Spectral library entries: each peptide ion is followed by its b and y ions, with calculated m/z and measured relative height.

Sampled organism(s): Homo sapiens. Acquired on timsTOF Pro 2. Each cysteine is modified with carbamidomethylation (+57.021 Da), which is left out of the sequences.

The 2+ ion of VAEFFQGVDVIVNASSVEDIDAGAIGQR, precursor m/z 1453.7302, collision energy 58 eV
> 303.178: 100.00 = y2
> 360.199: 95.80 = y3
> 447.224: 9.47 = b4
> 473.283: 55.81 = y4
> 594.292: 87.35 = b5
> 601.342: 56.84 = y6
> 672.379: 69.48 = y7
> 722.351: 20.00 = b6
> 779.372: 64.21 = b7
> 787.406: 48.41 = y8
> 878.441: 24.21 = b8
> 900.490: 60.01 = y9
> 993.468: 9.47 = b9
> 1015.517: 51.56 = y10
> 1092.536: 69.48 = b10
> 1144.559: 11.58 = y11
> 1205.620: 74.76 = b11
> 1304.688: 56.84 = b12
> 1330.660: 51.56 = y13
> 1417.692: 68.41 = y14
> 1418.731: 42.11 = b13
> 1576.801: 60.01 = b15
> 1602.772: 61.04 = y16

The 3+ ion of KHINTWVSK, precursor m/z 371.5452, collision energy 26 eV
> 234.145: 25.51 = y2
> 266.161: 50.00 = b2
> 297.672: 89.31 = b5^2+
> 333.213: 100.00 = y3
> 379.245: 34.18 = b3
> 493.288: 39.79 = b4
> 519.293: 52.54 = y4
> 594.336: 28.05 = b5
> 620.340: 40.82 = y5
> 734.383: 43.36 = y6
> 780.415: 23.47 = b6

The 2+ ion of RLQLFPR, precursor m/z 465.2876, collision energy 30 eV
> 270.192: 78.76 = b2
> 272.172: 84.96 = y2
> 419.240: 54.88 = y3
> 511.335: 81.40 = b4
> 532.324: 68.16 = y4
> 658.404: 100.00 = b5
> 660.383: 73.44 = y5
> 773.467: 95.56 = y6

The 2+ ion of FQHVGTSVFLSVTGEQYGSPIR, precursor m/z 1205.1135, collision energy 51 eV
> 413.193: 30.20 = b3
> 512.262: 35.11 = b4
> 670.331: 30.62 = b6
> 692.373: 33.47 = y6
> 820.431: 34.28 = y7
> 856.431: 26.12 = b8
> 1003.500: 24.49 = b9
> 1006.495: 31.03 = y9
> 1203.616: 26.54 = b11
> 1206.611: 100.00 = y11
> 1302.684: 26.54 = b12

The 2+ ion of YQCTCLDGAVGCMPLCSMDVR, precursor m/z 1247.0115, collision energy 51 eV
> 274.187: 82.32 = y2
> 452.160: 100.00 = b3
> 520.255: 43.36 = y4
> 607.287: 17.70 = y5
> 713.238: 62.84 = b5
> 767.317: 97.36 = y6
> 826.322: 17.70 = b6
> 941.349: 46.02 = b7
> 977.454: 38.06 = y8
> 998.371: 72.56 = b8
> 1069.408: 29.20 = b9
> 1108.495: 41.60 = y9
> 1168.476: 66.36 = b10
> 1325.547: 45.14 = y11
> 1385.528: 22.12 = b12
> 1424.615: 21.24 = y12
> 1516.569: 8.85 = b13
> 1552.674: 53.08 = y14
> 1667.701: 7.97 = y15

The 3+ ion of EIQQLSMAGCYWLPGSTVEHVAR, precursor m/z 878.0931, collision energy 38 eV
> 371.193: 34.86 = b3
> 482.283: 17.43 = y4
> 499.251: 25.39 = b4
> 526.778: 50.44 = y10^2+
> 583.320: 52.29 = y11^2+
> 611.326: 33.03 = y5
> 612.335: 37.30 = b5
> 699.367: 16.52 = b6
> 710.394: 31.81 = y6
> 757.891: 22.33 = y13^2+
> 811.442: 16.82 = y7
> 830.408: 12.23 = b7
> 837.906: 19.57 = y14^2+
> 866.417: 48.02 = y15^2+
> 898.474: 21.72 = y8
> 901.445: 14.06 = b8
> 901.936: 24.16 = y16^2+
> 955.496: 18.04 = y9
> 967.456: 37.92 = y17^2+
> 1010.972: 100.00 = y18^2+
> 1052.548: 46.78 = y10
> 1067.514: 27.22 = y19^2+
> 1118.497: 22.02 = b10
> 1131.543: 22.63 = y20^2+
> 1165.632: 32.71 = y11
> 1195.573: 26.00 = y21^2+
> 1229.580: 26.90 = b22^2+
> 1281.560: 9.48 = b11
> 1580.724: 11.01 = b13

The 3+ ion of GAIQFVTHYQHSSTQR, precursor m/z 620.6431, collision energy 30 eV
> 242.150: 33.47 = b3
> 303.178: 37.96 = y2
> 358.178: 63.28 = y6^2+
> 370.208: 32.25 = b4
> 491.257: 31.03 = y4
> 503.739: 52.25 = y8^2+
> 517.277: 61.23 = b5
> 572.268: 67.33 = y9^2+
> 578.289: 39.60 = y5
> 616.345: 39.18 = b6
> 622.792: 54.69 = y10^2+
> 672.326: 64.06 = y11^2+
> 715.348: 29.79 = y6
> 745.860: 74.27 = y12^2+
> 809.890: 100.00 = y13^2+
> 843.405: 23.67 = b15^2+
> 843.407: 25.71 = y7
> 854.452: 8.57 = b8
> 866.432: 19.19 = y14^2+
> 1006.470: 32.25 = y8
> 1143.529: 12.66 = y9

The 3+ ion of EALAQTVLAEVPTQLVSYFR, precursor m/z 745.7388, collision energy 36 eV
> 314.171: 100.00 = b3
> 322.187: 31.32 = y2
> 485.251: 63.87 = y3
> 513.267: 38.55 = b5
> 555.801: 81.93 = y9^2+
> 572.283: 56.01 = y4
> 605.335: 74.71 = y10^2+
> 614.314: 50.00 = b6
> 671.351: 47.58 = y5
> 705.375: 45.19 = y12^2+
> 713.383: 52.39 = b7
> 784.435: 19.27 = y6
> 826.467: 27.71 = b8
> 897.504: 67.48 = b9
> 912.494: 55.42 = y7
> 1013.541: 35.55 = y8
> 1026.547: 63.23 = b10
> 1110.594: 71.09 = y9
> 1209.663: 27.71 = y10
> 1338.705: 27.10 = y11
> 1409.742: 5.42 = y12